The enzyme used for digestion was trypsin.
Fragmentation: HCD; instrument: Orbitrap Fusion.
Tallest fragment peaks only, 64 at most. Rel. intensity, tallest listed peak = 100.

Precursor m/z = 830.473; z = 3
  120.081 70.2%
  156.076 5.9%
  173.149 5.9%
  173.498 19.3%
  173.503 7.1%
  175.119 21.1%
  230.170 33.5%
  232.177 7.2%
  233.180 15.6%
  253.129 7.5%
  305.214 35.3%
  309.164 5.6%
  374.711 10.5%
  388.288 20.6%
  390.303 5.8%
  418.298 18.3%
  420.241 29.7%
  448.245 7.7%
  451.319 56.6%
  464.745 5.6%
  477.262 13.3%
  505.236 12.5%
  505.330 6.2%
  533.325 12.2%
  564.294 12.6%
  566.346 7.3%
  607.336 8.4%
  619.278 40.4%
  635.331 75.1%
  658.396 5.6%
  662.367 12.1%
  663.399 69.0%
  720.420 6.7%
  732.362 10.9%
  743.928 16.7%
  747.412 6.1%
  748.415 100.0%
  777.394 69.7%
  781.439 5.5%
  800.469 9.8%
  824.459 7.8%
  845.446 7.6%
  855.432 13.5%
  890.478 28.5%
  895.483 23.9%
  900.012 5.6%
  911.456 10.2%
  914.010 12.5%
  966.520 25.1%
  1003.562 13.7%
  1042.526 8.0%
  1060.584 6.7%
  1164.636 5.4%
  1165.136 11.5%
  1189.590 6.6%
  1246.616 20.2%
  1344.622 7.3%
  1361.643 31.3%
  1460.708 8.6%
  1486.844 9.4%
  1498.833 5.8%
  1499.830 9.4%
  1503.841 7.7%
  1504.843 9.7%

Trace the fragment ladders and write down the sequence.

The uncharged mass of the precursor at m/z 830.473 (3+) is 2488.397 Da.

From the C-terminus, the y series, with water plus one proton (19.018) as its origin:
y1 451.319: +432.301 = K(+304.21)
y2 566.346: +115.027 = D
y3 663.399: +97.053 = P
y? 1486.844: +823.445 = a stretch that the mass alone does not identify
Taking the last y ion from MH+ leaves 1002.56 = a stretch that the mass alone does not identify

b series | from N-terminus | start H+ (1.007):
b1 420.241: +419.234 = D with the terminal +304.21
b2 533.325: +113.084 = L/I
b3 662.367: +129.042 = E
b4 777.394: +115.027 = D
b5 890.478: +113.084 = L/I
b6 1003.562: +113.084 = L/I
b7 1060.584: +57.022 = G

From b 1060.584, y 663.399 and the neutral mass: 766.43 = a stretch that the mass alone does not identify

Reading, N- to C-terminus: (tmtpro)-DLEDLLG[766.43 Da]PDK(tmtpro) (unresolved stretches are given as masses). L = Leu or Ile.

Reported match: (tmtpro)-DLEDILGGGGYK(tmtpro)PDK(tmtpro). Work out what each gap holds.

766.43: GGGYK(tmtpro), 766.430 by calculation
Total: 2488.399 Da calculated, 2488.397 Da from the precursor.

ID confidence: 99%
Matched peaks: 305.214: tag ion, 420.241: b1, 451.319: y1, 505.330: a2, 533.325: b2, 566.346: y2, 658.396: y6 2+, 662.367: b3, 663.399: y3, 743.928: y9 2+, 777.394: b4, 800.469: y10 2+, 890.478: b5, 914.010: b12 2+, 1003.562: b6, 1060.584: b7, 1486.844: y9